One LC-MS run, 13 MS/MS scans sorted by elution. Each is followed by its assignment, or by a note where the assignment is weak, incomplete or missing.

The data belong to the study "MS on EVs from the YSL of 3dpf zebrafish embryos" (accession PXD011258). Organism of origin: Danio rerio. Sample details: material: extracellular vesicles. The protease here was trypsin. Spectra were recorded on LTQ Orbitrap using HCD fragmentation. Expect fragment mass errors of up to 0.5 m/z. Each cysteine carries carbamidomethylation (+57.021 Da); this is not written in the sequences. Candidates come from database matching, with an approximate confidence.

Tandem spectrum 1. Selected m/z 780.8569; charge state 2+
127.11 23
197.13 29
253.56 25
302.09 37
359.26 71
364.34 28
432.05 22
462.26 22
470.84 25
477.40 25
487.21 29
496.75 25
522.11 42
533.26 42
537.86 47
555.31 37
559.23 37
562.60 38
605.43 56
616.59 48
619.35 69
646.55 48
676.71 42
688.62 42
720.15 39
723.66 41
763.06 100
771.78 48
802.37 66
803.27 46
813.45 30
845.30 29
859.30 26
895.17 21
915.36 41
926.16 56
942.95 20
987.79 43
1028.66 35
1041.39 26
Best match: GDECALINNSQPSR (confidence 0.99)
Precursor mass error: -0.4 ppm; Backbone bonds with an ion: 8 of 13; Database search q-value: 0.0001; Precursor neutral mass: 1559.699 Da
Peaks accounted for:
302.09: b3
359.26: y3
462.26: b4
487.21: y4
533.26: b5
646.55: b6
688.62: y6
771.78: precursor-H2O++
802.37: y7
915.36: y8
1028.66: y9

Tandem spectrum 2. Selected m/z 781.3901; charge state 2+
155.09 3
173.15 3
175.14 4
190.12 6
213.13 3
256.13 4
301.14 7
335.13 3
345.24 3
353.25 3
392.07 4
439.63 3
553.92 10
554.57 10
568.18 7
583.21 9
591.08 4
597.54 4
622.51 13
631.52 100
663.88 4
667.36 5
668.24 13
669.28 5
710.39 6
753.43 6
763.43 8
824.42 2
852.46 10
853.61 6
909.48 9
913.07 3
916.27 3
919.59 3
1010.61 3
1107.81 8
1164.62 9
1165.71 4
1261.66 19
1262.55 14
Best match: DGQPGPTGPQGPQGLR (confidence 0.99)
Precursor mass error: +0.8 ppm; Backbone bonds with an ion: 9 of 15; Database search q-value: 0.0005; Precursor neutral mass: 1560.766 Da
Peaks accounted for:
155.09: b2-H2O
173.15: b2
175.14: y1
301.14: b3
345.24: y3
554.57: y11++
583.21: y12++
622.51: y13-H2O++
631.52: y13++
710.39: b8
852.46: y8
853.61: y8 13C
909.48: y9
1010.61: y10
1164.62: y12
1165.71: y12 13C
1261.66: y13
1262.55: y13 13C

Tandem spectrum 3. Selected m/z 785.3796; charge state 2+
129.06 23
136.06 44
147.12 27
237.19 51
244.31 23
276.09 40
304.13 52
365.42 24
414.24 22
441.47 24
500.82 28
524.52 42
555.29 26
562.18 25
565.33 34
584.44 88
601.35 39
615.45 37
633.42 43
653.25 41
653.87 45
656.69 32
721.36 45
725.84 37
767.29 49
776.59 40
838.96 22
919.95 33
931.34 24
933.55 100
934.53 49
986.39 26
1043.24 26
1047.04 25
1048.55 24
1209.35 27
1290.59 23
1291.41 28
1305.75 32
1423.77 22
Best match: YTGAEDPDHPNLIK (confidence 0.90)
Precursor mass error: -1.6 ppm; Backbone bonds with an ion: 6 of 13; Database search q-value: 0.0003; Precursor neutral mass: 1568.745 Da
Peaks accounted for:
129.06: y1-H2O
147.12: y1
237.19: a2
304.13: b3-H2O
584.44: y5
653.25: y12++
721.36: y6
776.59: precursor-H2O++
933.55: y8
934.53: y8 13C
986.39: b9
1048.55: y9
1305.75: y12
1423.77: b13

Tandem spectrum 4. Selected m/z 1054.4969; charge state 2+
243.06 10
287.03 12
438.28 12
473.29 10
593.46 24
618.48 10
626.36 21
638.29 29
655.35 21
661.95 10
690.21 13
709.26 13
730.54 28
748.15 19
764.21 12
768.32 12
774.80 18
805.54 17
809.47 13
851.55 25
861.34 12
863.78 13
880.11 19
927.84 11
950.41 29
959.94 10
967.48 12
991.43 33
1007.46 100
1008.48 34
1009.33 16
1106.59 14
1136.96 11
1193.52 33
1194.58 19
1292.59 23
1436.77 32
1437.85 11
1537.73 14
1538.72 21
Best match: NANGDVTGSVSVGPSQAEGFSK (confidence 0.90)
Precursor mass error: -1.2 ppm; Backbone bonds with an ion: 9 of 21; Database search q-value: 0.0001; Precursor neutral mass: 2106.979 Da
Peaks accounted for:
438.28: y4
638.29: y6
655.35: b7-NH3
950.41: y9
1007.46: y10
1008.48: y10 13C
1106.59: y11
1193.52: y12
1194.58: y12 13C
1292.59: y13
1436.77: y15
1437.85: y15 13C
1537.73: y16

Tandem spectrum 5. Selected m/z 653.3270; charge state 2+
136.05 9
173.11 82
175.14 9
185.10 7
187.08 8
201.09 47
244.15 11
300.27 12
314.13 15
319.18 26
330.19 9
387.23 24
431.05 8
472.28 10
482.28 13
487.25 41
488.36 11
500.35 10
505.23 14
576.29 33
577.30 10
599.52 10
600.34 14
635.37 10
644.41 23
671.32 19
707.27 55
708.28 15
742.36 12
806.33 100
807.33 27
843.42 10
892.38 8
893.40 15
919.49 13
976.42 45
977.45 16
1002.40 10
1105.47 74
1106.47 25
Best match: TVEGIVMAADGSR (confidence 0.99)
Precursor mass error: -0.0 ppm; Backbone bonds with an ion: 9 of 12; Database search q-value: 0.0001; Precursor neutral mass: 1304.639 Da
Peaks accounted for:
173.11: a2
175.14: y1
201.09: b2
244.15: y2-H2O
319.18: y3
330.19: b3
387.23: b4
472.28: a5
482.28: b5-H2O
487.25: y5-H2O
488.36: y5-H2O 13C
500.35: b5
505.23: y5
576.29: y6
577.30: y6 13C
644.41: precursor-H2O++
707.27: y7
708.28: y7 13C
806.33: y8
807.33: y8 13C
919.49: y9
976.42: y10
977.45: y10 13C
1105.47: y11
1106.47: y11 13C

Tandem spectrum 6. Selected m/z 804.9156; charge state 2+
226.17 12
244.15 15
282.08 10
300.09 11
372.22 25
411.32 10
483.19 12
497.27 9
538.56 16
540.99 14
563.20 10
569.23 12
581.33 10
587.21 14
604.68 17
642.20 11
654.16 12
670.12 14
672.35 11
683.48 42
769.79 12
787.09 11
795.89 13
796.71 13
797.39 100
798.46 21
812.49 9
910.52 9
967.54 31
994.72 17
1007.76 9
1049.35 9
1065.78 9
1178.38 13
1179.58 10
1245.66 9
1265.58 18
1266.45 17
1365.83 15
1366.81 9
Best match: NEPSDVGLPSIQPGAK (confidence 0.90)
Precursor mass error: +0.7 ppm; Backbone bonds with an ion: 5 of 15; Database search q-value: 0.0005; Precursor neutral mass: 1607.817 Da
Peaks accounted for:
226.17: b2-H2O
244.15: b2
372.22: y4
411.32: b4-NH3
483.19: y5-NH3
642.20: b6
683.48: y14++
795.89: precursor-H2O++
797.39: y8
798.46: y8 13C
812.49: b8
910.52: y9
967.54: y10
1365.83: y14
1366.81: y14 13C

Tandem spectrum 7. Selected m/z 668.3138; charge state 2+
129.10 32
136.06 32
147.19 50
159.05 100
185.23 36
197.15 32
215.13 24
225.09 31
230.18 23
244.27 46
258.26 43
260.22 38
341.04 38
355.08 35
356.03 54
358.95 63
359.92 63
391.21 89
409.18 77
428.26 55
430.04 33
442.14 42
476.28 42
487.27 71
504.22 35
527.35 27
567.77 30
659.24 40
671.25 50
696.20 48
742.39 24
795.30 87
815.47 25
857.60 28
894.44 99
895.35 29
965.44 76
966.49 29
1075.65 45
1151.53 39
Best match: LAWAVVCNDCK (confidence 0.99)
Precursor mass error: +1.4 ppm; Backbone bonds with an ion: 6 of 10; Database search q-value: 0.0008; Precursor neutral mass: 1334.613 Da
Peaks accounted for:
129.10: y1-H2O
147.19: y1
159.05: imm W
185.23: b2
442.14: b4
659.24: precursor-H2O++
696.20: y5
795.30: y6
894.44: y7
895.35: y7 13C
965.44: y8
966.49: y8 13C
1151.53: y9

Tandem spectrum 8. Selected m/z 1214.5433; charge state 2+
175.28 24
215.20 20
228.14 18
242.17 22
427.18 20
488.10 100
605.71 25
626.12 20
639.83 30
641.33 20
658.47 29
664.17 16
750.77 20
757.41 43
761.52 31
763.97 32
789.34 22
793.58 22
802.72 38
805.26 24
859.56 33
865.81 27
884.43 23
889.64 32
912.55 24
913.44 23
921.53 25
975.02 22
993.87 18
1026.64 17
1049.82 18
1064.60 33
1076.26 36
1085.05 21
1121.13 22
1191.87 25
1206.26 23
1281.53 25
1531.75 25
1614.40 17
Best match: VAAVNAMGTGEFSEGSMETAPSER (confidence 0.60)
Precursor neutral mass: 2427.072 Da
Peaks accounted for:
175.28: y1
242.17: b3
427.18: a5
488.10: y4
789.34: y7
1064.60: y10
1085.05: y21-H2O++

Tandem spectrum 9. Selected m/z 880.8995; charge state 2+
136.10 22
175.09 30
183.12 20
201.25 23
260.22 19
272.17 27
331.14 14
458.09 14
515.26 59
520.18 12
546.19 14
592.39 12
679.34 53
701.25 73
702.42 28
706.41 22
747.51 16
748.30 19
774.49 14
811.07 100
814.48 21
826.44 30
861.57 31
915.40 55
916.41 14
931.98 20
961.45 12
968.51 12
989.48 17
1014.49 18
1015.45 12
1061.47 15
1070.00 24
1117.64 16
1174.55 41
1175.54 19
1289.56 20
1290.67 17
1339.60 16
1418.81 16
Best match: EVNEDCVTIWGPEGR (confidence 0.99)
Precursor mass error: +0.5 ppm; Backbone bonds with an ion: 8 of 14; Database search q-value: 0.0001; Precursor neutral mass: 1759.784 Da
Peaks accounted for:
175.09: y1
458.09: y4 or y8++
515.26: y5
701.25: y6
702.42: y6 13C
814.48: y7
915.40: y8
916.41: y8 13C
1014.49: y9
1015.45: y9 13C
1174.55: y10
1175.54: y10 13C
1289.56: y11
1290.67: y11 13C

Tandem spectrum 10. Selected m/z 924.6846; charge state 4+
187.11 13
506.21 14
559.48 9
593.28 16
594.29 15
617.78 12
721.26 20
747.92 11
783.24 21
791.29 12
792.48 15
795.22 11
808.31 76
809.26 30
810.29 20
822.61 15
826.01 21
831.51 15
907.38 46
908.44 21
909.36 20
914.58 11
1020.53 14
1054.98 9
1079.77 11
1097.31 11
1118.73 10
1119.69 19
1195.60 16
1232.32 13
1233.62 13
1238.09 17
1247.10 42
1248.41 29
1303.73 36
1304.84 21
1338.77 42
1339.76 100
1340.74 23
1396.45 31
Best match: ITCSAGRPFNEVQYTNCHTPSALAIVSQSCNGR (confidence 0.90)
Precursor mass error: +1.5 ppm; Backbone bonds with an ion: 9 of 32; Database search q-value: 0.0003; Precursor neutral mass: 3694.709 Da
Peaks accounted for:
187.11: a2
506.21: y4
593.28: y5
617.78: b11++
721.26: y6
791.29: y7-NH3
808.31: y7
809.26: y7 13C
831.51: b22+++
907.38: y8
908.44: y8 13C
1020.53: y9
1118.73: y20++
1232.32: y22++
1233.62: b11
1338.77: b24++

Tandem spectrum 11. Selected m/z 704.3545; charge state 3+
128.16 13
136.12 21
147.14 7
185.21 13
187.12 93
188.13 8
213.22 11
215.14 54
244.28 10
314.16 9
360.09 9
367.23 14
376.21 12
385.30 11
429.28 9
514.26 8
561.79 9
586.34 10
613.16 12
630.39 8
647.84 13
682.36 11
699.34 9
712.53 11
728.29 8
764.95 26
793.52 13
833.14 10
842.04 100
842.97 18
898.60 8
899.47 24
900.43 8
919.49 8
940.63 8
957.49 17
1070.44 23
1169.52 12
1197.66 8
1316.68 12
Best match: TLVDPGPDFVICDEGHVLK (confidence 0.99)
Precursor mass error: +0.6 ppm; Backbone bonds with an ion: 11 of 18; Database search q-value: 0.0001; Precursor neutral mass: 2110.042 Da
Peaks accounted for:
147.14: y1
187.12: a2
215.14: b2
314.16: b3
429.28: b4
561.79: y15+++
682.36: y6
764.95: y13++
793.52: y14++
833.14: y15-H2O++
842.04: y15++
899.47: y16++
957.49: y8
1070.44: y9
1169.52: y10
1316.68: y11

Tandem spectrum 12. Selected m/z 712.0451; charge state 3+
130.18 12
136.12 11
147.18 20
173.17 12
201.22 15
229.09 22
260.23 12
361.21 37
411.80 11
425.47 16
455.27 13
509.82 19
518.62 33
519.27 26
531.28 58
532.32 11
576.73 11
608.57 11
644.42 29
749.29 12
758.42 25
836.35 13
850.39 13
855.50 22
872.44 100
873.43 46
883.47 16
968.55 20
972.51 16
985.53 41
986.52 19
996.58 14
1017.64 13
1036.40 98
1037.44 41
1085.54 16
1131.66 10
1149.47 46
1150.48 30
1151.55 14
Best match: VTTHM(ox)YTADLINNIGITLK (confidence 0.98)
Precursor mass error: -0.2 ppm; Backbone bonds with an ion: 12 of 18; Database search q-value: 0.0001; Precursor neutral mass: 2133.113 Da
Peaks accounted for:
136.12: imm Y
147.18: y1
173.17: a2
201.22: b2
260.23: y2
361.21: y3
509.82: b9-H2O++
518.62: b9++
531.28: y5
532.32: y5 13C
644.42: y6
749.29: b6
758.42: y7
850.39: b7
855.50: y8-NH3
872.44: y8
873.43: y8 13C
968.55: y9-NH3
985.53: y9
986.52: y9 13C
1036.40: b9
1037.44: b9 13C
1149.47: b10
1150.48: b10 13C

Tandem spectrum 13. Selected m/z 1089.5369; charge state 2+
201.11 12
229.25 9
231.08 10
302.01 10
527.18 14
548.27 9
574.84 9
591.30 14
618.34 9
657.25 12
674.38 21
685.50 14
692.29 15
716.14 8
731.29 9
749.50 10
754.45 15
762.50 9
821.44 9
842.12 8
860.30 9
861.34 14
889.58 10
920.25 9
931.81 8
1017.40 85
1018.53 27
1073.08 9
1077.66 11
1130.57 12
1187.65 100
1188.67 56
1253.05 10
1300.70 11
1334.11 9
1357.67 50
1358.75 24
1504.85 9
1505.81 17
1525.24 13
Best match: VMAENEFGIGLPVETEESVK (confidence 0.99)
Precursor mass error: +1.4 ppm; Backbone bonds with an ion: 10 of 19; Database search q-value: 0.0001; Precursor neutral mass: 2177.059 Da
Peaks accounted for:
231.08: b2
302.01: b3
527.18: b5-H2O
591.30: y5
657.25: b6-NH3
674.38: b6 or y6-H2O
692.29: y6
821.44: y7 or b7
860.30: b8-H2O
861.34: b8-NH3
1017.40: y9
1018.53: y9 13C
1130.57: y10
1187.65: y11
1188.67: y11 13C
1300.70: y12
1357.67: y13
1358.75: y13 13C
1504.85: y14